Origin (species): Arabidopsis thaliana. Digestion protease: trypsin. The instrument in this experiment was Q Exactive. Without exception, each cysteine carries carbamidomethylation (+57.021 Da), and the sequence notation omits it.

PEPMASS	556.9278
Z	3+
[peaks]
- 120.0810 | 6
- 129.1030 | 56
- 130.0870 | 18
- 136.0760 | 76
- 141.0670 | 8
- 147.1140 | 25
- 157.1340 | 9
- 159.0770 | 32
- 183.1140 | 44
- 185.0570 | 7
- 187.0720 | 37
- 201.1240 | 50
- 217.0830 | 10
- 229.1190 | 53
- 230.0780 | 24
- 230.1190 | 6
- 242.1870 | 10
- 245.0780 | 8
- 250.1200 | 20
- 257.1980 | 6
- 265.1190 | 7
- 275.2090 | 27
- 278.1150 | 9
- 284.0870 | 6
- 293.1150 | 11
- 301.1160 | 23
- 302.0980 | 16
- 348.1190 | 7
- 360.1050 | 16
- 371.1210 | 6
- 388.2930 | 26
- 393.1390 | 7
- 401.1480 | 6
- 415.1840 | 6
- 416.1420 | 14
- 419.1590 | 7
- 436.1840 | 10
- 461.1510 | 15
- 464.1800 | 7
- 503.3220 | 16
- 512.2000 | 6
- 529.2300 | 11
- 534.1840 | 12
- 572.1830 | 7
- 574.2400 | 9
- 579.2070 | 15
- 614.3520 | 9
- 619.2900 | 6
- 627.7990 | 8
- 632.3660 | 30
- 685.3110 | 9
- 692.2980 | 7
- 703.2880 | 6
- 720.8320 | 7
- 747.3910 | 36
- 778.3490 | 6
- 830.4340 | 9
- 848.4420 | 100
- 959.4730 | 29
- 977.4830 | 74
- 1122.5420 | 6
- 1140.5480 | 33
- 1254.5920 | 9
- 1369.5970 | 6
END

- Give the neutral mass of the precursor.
  1667.762 Da. Working: subtract the proton mass 1.00728 from the m/z, then multiply by 3.

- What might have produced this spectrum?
    LDADNYETDEDLKK [firm]

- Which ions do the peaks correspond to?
  y1-H2O at 129.1030, y1-NH3 at 130.0870, imm. Y at 136.0760, y1 at 147.1140, DA-CO internal at 159.0770, DA internal at 187.0720, a2 at 201.1240, TD internal at 217.0830, b2 at 229.1190, DN internal at 230.0780, LK internal at 242.1870, DE internal at 245.0780, NY-CO internal at 250.1200, y2-H2O at 257.1980, YE-CO internal at 265.1190, y2 at 275.2090, NY internal at 278.1150, YE internal at 293.1150, ADN internal at 301.1160, DAD internal at 302.0980, DED internal at 360.1050, y3 at 388.2930, b4 at 415.1840, DADN internal at 416.1420, TDED internal at 461.1510, ADNY internal at 464.1800, y4 at 503.3220, b5-NH3 at 512.2000, b5 at 529.2300, y5-H2O at 614.3520, y10-NH3++ at 619.2900, y10++ at 627.7990, y5 at 632.3660, y11++ at 685.3110, b6 at 692.2980, y12++ at 720.8320, y6 at 747.3910, y13++ at 778.3490, y7-H2O at 830.4340, y7 at 848.4420, y8-H2O at 959.4730, y8 at 977.4830, y9-H2O at 1122.5420, y9 at 1140.5480, y10 at 1254.5920

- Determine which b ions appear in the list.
  b2, b4, b5 and b6.